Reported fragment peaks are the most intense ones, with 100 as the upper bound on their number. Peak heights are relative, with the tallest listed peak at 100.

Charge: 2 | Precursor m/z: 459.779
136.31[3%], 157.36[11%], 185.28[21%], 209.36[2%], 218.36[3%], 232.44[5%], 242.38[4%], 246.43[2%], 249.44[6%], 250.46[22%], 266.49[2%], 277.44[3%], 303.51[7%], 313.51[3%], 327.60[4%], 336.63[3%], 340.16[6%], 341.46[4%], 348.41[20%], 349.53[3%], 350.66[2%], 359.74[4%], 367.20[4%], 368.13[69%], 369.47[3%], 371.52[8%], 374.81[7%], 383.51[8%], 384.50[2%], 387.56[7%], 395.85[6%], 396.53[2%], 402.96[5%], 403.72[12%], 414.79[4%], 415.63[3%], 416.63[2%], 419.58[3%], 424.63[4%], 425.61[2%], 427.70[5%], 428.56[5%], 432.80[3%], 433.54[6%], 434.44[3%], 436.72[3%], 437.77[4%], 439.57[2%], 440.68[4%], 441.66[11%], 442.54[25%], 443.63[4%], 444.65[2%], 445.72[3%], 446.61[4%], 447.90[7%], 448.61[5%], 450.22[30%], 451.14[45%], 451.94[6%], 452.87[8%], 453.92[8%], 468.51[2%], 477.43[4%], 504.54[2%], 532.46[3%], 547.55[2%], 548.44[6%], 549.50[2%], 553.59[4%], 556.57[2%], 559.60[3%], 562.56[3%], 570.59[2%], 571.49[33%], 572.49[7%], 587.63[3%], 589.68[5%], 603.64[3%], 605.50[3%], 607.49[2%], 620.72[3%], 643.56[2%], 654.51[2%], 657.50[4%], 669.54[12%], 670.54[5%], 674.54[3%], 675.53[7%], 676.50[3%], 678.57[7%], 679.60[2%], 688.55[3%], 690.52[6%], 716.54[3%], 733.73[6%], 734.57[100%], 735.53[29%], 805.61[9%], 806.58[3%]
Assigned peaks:
250.46	y2 +PK(+6)
571.49	y5 +IAH
734.57	y6 +Y
368.13	y6++
805.61	y7 +A
403.72	y7++
185.28	b2 +LA
348.41	b3 +Y
532.46	b5 +IA
669.54	b6 +H
157.36	a2
451.14	precursor-H2O++
572.49	y5 isotope
670.54	b6 isotope
735.53	y6 isotope
806.58	y7 isotope
Rank 1: LAYIAHPK(+6)
Confidence in the match: 95%
Mods: a heavy SILAC label on K8; Formula: C38[13C]6H69N11O10; Monoisotopic mass: 917.5430 Da; Intensity explained: 51%; From protein: Large ribosomal subunit protein eL29 (RPL29, P47914); Position in protein: 96-103; Precursor neutral mass: 917.543 Da

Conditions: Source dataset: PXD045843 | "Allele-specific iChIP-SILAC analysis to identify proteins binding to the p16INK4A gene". Sampled organism(s): Homo sapiens. Experimental condition: strain: HCT116; material: cells; treatment: anti-FLAG immunoprecipitation (iChIP of p16INK4A locus). The enzyme used for digestion was trypsin. The peptide ions were fragmented by CID; the mass spectrometer was LTQ Orbitrap Velos. Fragments were measured at unit resolution, so match them within 0.5 m/z.